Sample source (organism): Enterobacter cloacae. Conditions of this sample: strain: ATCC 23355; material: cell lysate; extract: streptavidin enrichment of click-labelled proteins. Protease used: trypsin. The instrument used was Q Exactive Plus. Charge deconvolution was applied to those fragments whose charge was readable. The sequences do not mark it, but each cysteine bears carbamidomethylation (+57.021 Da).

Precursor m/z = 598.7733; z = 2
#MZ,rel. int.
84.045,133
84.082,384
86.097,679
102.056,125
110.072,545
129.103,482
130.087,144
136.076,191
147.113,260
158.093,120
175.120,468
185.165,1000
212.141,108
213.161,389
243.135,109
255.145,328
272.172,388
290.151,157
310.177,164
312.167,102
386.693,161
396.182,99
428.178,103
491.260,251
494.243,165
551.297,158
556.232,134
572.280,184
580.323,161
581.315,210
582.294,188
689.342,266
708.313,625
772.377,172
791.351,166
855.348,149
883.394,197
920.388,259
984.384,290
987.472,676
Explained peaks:
y1 175.120
y5 491.260
y7 708.313
y8 855.348
y8²⁺ 428.178
y9 984.384
b2 213.161
y1-NH3 158.093
y8-CH4SO 791.351
y9-CH4SO 920.388
a2 185.165
Imm-E-H2O 84.045
Imm-L/I 86.097
Imm-E 102.056
Putative peptide: VLEM(+15.99)GCGSATR
Conf.: very strong
Elemental formula: C46H81N15O18S2
Intensity explained: 44%
Cleavages seen: 5 of 10
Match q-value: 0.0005
Protein match: protein O-GlcNAc transferase (HWQ14_13485, A0A7H8UL77)
Protein positions: 36-46
Organism: Enterobacter cloacae